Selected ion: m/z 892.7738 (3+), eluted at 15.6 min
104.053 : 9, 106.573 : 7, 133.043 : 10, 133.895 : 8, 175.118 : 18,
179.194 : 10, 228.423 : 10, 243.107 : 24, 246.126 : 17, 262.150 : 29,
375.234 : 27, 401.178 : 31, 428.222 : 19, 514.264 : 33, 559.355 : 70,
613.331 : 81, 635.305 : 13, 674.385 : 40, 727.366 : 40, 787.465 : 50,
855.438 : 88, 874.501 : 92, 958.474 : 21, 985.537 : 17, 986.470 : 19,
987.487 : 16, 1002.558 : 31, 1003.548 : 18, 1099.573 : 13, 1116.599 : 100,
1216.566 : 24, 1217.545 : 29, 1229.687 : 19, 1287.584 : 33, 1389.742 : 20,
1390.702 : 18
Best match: REDIVNQMTEAC[+57.0215]LNQSLDALLSR
Estimated probability: 99%
Next best: none
Modifications: carbamidomethylation on C12 | Theoretical neutral mass: 2675.3007 Da | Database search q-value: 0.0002 | Neutral mass: 2675.300 Da
What each peak is:
- Imm-M, 104.053
- Imm-C(cam), 133.043
- y(1), 175.118
- int NQ, 243.107
- y(2), 262.150
- y(3), 375.234
- b(3), 401.178
- b(7)++, 428.222
- b(4), 514.264
- y(5), 559.355
- b(5), 613.331
- b(11)-H2O++, 635.305
- y(6), 674.385
- b(6), 727.366
- y(7), 787.465
- b(7), 855.438
- y(8), 874.501
- a(8), 958.474
- y(9)-NH3, 985.537
- b(8), 986.470
- y(9), 1002.558
- y(10)-NH3, 1099.573
- y(10), 1116.599
- b(10), 1216.566
- y(11), 1229.687
- b(11), 1287.584

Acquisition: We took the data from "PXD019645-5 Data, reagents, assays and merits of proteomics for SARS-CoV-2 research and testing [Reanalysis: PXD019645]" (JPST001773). The sample was digested using trypsin. Acquisition instrument: Orbitrap Fusion Lumos.